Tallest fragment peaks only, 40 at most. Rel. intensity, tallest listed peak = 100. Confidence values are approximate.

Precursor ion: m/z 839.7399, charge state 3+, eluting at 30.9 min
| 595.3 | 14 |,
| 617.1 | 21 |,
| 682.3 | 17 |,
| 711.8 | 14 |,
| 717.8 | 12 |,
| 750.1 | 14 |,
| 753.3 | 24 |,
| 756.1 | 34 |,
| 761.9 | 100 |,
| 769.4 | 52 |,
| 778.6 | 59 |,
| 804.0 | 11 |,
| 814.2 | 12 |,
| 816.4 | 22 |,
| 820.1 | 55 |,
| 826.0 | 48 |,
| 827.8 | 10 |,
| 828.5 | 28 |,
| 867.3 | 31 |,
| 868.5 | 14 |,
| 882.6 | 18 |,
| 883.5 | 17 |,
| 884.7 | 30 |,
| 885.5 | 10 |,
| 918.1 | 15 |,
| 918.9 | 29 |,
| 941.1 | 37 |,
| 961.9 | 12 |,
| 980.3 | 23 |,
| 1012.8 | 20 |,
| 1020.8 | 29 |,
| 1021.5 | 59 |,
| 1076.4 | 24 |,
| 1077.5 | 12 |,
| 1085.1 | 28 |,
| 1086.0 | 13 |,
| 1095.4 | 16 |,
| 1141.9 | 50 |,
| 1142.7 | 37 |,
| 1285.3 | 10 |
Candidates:
1) AYNQC[Carbamidomethyl]LVLHADHDLNASTFTAR - 99%
Mods: carbamidomethylation on C5; Elemental formula: C108H165N33O35S; Calculated monoisotopic mass: 2516.1867 Da; Error: +4.5 ppm; Share of listed intensity explained: 64%; Bonds covered: 13 of 21; Protein: Citrate synthase (C8U37_101224, A0A2T5IRC6); Protein positions: 173-194; Protein's organism: Trichococcus patagoniensis; Observed mass: 2516.198 Da; Stretches of unproven order: A1-Y2, V7-L8, H9-D11, T18-R22
Marked peaks: 761.9 = y20+++, 778.6 = y14++, 1021.5 = y18++, 769.4 = b13++, 1141.9 = y20++, 826.0 = b14++, 941.1 = y17++, 867.3 = y8, 884.7 = y16++, 918.9 = b16++, 1085.1 = y19++, 753.3 = y7, 980.3 = y9, 617.1 = y11++, 682.3 = y6, 1095.4 = y10, 750.1 = b6, 711.8 = b12++, 595.3 = y5, 961.9 = b17++, 1285.3 = b11

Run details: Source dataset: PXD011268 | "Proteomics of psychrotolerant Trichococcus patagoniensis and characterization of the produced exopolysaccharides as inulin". organism=Trichococcus patagoniensis. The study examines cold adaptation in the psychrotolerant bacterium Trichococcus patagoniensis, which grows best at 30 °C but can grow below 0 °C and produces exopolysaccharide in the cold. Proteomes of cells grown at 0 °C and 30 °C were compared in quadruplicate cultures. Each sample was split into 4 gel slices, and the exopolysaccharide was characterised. Sample conditions: strain: DSM 18806T; material: cells; treatment: growth at 30 °C; extract: French press lysate, in-gel tryptic digest; fraction: gel slice c. Protease for the digest: trypsin. Measured on LTQ Orbitrap (CID). Fragment m/z values are accurate only to about 0.5.